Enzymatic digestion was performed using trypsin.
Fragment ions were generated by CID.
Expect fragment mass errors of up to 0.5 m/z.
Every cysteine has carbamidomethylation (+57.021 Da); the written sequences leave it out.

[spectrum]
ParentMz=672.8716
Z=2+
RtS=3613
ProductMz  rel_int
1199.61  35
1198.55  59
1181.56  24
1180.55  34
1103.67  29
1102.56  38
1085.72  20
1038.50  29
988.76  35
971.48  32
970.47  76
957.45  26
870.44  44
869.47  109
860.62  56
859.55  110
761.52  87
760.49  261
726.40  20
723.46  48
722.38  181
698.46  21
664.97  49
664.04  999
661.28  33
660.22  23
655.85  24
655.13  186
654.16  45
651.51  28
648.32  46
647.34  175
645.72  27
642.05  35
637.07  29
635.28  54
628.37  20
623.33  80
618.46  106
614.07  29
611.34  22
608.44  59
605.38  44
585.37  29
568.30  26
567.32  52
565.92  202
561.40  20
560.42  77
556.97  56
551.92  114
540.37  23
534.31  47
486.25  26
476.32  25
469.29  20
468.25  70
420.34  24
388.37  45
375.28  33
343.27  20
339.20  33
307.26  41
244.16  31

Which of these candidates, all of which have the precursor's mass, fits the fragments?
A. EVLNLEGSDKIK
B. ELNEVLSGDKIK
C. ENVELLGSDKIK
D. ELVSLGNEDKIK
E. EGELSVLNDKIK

Chosen: B (ELNEVLSGDKIK). The counts of b and y ions that match are 7 for A, 15 for B, 11 for C, 7 for D and 5 for E.

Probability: 0.99
Assignments:
339.20 → b3-18
388.37 → y3
468.25 → b4-18
551.92 → y10^2
560.42 → y5
561.40 → y5 isotope
567.32 → b5-18
585.37 → b5
647.34 → y6
648.32 → y6 isotope
664.04 → precursor-18^2
698.46 → b6
760.49 → y7
761.52 → y7 isotope
859.55 → y8
860.62 → y8 isotope
957.45 → b9
1102.56 → y10
1103.67 → y10 isotope
1180.55 → b11-18